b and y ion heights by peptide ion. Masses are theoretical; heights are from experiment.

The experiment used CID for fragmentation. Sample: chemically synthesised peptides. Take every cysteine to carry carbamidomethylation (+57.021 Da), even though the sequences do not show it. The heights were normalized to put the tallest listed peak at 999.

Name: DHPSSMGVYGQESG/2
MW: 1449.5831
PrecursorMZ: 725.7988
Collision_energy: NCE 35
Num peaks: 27
253.093 50 b2
292.114 40 y3
350.146 10 b3
356.640 10 b7^2
406.174 20 b8^2
420.173 30 y4
437.178 20 b4
477.194 130 y5
516.216 20 b10^2
524.210 60 b5
580.245 90 b11^2
640.257 659 y6
644.767 569 b12^2
655.250 110 b6
668.285 20 y13^2
688.283 589 b13^2
712.272 40 b7
739.326 30 y7
796.347 120 y8
811.340 999 b8
927.388 60 y9
974.404 589 b9
1014.420 30 y10
1031.425 90 b10
1159.484 250 b11
1198.505 60 y12
1288.526 70 b12

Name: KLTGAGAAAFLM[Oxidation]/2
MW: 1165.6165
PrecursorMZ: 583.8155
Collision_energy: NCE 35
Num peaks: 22
166.053 60 y1
242.186 30 b2
279.137 370 y2
343.234 50 b3
400.255 30 b4
426.206 340 y3
444.751 60 b10^2
471.293 180 b5
497.243 230 y4
501.293 100 b11^2
528.314 50 b6
568.280 240 y5
599.351 210 b7
639.317 40 y6
670.388 270 b8
696.339 150 y7
741.425 539 b9
767.376 30 y8
824.397 120 y9
888.494 679 b10
925.445 110 y10
1001.578 999 b11

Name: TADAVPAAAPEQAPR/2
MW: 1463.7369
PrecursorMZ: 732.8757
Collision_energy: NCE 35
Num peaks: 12
288.119 20 b3
359.156 40 b4
458.225 250 b5
504.267 70 y10^2
553.801 10 y11^2
626.314 10 b7
697.352 180 b8
768.389 170 b9
839.437 20 y8
1007.527 999 y10
1106.595 10 y11
1193.580 20 b13

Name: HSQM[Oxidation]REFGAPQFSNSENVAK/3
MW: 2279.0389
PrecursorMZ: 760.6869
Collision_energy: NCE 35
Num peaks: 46
218.150 11 y2
225.098 55 b2
317.218 33 y3
328.650 22 b5^2
353.157 33 b3
381.193 11 y7^2
393.172 22 b6^2
424.709 11 y8^2
431.261 143 y4
466.706 55 b7^2
495.217 77 b8^2
498.243 11 y9^2
500.192 55 b4
530.735 417 b9^2
560.304 55 y5
562.273 22 y10^2
579.261 55 b10^2
610.799 999 y11^2
643.291 296 b11^2
646.318 110 y12^2
647.336 296 y6
656.293 55 b5
674.828 66 y13^2
716.825 121 b12^2
785.336 33 b6
812.884 33 y15^2
817.362 55 b14^2
848.411 296 y8
860.878 44 b15^2
890.934 33 y16^2
925.400 176 b16^2
932.404 110 b7
964.452 110 y17^2
982.421 220 b17^2
989.426 121 b8
995.479 373 y9
1028.481 209 y18^2
1031.955 373 b18^2
1060.463 516 b9
1067.474 296 b19^2
1071.997 428 y19^2
1123.538 55 y10
1220.591 285 y11
1285.574 22 b11
1291.628 44 y12
1348.649 55 y13

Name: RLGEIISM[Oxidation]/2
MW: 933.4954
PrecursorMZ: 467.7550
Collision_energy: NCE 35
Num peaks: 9
166.053 140 y1
253.085 659 y2
366.169 180 y3
385.232 20 b7^2
456.257 70 b4
479.253 50 y4
569.341 220 b5
682.425 999 b6
769.457 280 b7

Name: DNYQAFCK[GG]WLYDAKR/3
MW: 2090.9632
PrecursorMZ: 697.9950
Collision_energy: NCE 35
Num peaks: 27
230.077 120 b2
303.214 10 y2
326.674 40 y5^2
374.251 80 y3
383.216 30 y6^2
393.140 110 b3
476.256 50 y7^2
489.278 90 y4
521.199 30 b4
571.240 10 b8^2
592.236 80 b5
597.325 80 y8^2
652.341 300 y5
664.280 30 b9^2
677.340 270 y9^2
720.822 30 b10^2
739.305 20 b6
750.874 340 y10^2
765.425 110 y6
786.393 999 y11^2
802.354 20 b11^2
850.422 879 y12^2
899.335 10 b7
931.954 889 y13^2
951.505 60 y7
1141.473 10 b8
1327.552 10 b9

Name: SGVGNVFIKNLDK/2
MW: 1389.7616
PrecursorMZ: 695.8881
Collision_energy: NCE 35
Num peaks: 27
244.129 140 b3
262.140 240 y2
301.151 260 b4
375.224 130 y3
415.194 10 b5
439.261 70 y7^2
488.795 30 y8^2
489.267 929 y4
514.262 30 b6
545.816 110 y9^2
565.322 90 b11^2
574.327 999 y10^2
617.362 60 y5
622.835 40 b12^2
623.861 609 y11^2
652.372 160 y12^2
661.330 110 b7
730.446 70 y6
774.414 20 b8
877.514 30 y7
902.509 509 b9
976.583 30 y8
1016.552 110 b10
1090.625 280 y9
1129.636 360 b11
1147.647 519 y10
1244.663 330 b12

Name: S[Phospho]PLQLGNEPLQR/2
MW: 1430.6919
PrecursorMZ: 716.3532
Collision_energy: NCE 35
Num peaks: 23
265.058 20 b2
303.178 70 y2
378.142 180 b3
378.704 30 y6^2
407.214 10 y7^2
416.262 30 y3
506.201 210 b4
513.314 999 y4
527.786 719 y9^2
584.328 260 y10^2
619.285 130 b5
632.854 110 y11^2
642.357 290 y5
676.307 90 b6
756.400 170 y6
790.349 80 b7
813.421 819 y7
919.392 240 b8
926.505 839 y8
1054.564 829 y9
1129.529 30 b10
1167.648 10 y10
1257.588 80 b11

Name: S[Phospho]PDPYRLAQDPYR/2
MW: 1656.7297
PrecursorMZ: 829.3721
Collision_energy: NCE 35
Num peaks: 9
435.235 330 y3
640.201 869 b5
697.347 360 y11^2
745.873 999 y12^2
749.358 10 y6
796.303 10 b6
862.442 10 y7
1108.482 20 b9
1223.509 120 b10